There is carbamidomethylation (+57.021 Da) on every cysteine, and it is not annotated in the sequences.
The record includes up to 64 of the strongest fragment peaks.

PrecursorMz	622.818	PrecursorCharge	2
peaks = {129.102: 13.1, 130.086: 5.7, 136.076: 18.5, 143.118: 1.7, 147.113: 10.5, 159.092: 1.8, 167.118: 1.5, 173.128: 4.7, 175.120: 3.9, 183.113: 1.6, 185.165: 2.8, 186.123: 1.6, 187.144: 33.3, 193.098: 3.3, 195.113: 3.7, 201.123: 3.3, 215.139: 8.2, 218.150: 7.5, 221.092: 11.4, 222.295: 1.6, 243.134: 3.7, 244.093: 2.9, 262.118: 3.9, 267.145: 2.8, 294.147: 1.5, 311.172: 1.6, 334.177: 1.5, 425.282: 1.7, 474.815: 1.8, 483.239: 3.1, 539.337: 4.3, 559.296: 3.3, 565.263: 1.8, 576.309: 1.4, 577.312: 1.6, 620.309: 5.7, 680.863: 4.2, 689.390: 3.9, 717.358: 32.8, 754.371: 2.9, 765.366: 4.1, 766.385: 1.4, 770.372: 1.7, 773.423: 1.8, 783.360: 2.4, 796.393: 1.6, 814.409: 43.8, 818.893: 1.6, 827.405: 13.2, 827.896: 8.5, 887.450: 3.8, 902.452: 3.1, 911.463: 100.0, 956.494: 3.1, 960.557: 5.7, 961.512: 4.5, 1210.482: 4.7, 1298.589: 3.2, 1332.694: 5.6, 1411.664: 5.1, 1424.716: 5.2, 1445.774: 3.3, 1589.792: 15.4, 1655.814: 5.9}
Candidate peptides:
  YGLPPPPNFDK, 0.99
Formula: C60H85N13O16
Protein: Glycosyl transferase CAP10 domain-containing protein (SMACR_02192, A0A8S8ZSW0)
Position in protein: 107-117
Measured neutral mass: 1243.621 Da
Order not shown by the fragments: Y1-G2, P7-D10
Peak assignments:
147.11	y1
620.31	y5
717.36	y6
814.41	y7
911.46	y8
221.09	b2
334.18	b3
129.10	y1-18
130.09	y1-17
796.39	y7-18
193.10	a2
167.12	int. PP-28
195.11	int. PP
262.12	int. NF
136.08	Imm-Y

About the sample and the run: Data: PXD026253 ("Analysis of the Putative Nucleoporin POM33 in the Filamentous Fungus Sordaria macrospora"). Taxon: Sordaria macrospora. Experimental condition: material: mycelium; medium: biomalt maize medium (BMM), liquid; time: 3 days growth; extract: anti-TagRFP-T pulldown, in-gel tryptic digest. Proteolysis: trypsin. The mass spectrometer used for acquisition was Q Exactive HF. Processing: isotope clusters collapsed and converted to charge 1; other peaks left as measured.